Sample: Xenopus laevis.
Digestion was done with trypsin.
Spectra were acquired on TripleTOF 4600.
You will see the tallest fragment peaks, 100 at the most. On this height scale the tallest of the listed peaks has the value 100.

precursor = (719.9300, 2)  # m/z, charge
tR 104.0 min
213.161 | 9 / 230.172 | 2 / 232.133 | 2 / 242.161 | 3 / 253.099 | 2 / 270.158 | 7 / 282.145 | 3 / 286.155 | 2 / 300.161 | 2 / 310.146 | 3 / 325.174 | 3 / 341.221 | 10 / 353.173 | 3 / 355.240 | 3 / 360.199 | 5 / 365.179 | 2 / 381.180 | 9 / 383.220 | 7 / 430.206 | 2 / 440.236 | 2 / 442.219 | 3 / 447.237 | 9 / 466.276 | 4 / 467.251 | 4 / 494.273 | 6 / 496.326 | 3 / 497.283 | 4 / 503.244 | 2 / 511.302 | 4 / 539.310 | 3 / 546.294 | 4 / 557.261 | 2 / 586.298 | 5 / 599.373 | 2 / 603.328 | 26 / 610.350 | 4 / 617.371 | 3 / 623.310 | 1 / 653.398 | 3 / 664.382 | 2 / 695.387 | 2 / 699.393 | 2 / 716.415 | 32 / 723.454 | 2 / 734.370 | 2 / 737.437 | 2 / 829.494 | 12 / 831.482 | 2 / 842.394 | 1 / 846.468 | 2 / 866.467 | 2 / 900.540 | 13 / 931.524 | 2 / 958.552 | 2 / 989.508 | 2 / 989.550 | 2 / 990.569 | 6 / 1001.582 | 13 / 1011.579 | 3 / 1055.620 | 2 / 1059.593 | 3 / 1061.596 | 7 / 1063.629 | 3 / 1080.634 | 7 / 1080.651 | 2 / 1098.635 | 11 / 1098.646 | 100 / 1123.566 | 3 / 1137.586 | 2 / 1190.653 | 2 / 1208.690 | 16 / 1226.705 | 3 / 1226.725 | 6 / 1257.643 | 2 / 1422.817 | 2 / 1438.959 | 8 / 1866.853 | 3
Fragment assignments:
mz,ion
360.199,y4
447.237,y5 +S
546.294,y6 +V
603.328,y7 +G
716.415,y8 +I
829.494,y9 +I
900.540,y10 +A
1001.582,y11 +T
1098.635,y12 +P
1226.705,y13 +Q
213.161,b2 +VL
341.221,b3 +Q
539.310,b5 +PT
610.350,b6 +A
723.454,b7 +I
286.155,y3-NH3
430.206,y5-NH3
586.298,y7-NH3
699.393,y8-NH3
1080.634,y12-H2O
1208.690,y13-H2O
355.240,int AIIG
Proposed peptide: VLQPTAIIGVSGAGR
Reliability: 0.99
Next best: n/a
Modifications: none
Elemental formula: C63H111N19O19
Calculated monoisotopic mass: 1437.8304 Da
Bond coverage: 10 of 14
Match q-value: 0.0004
Stretches of unproven order: V1-L2, G12-R15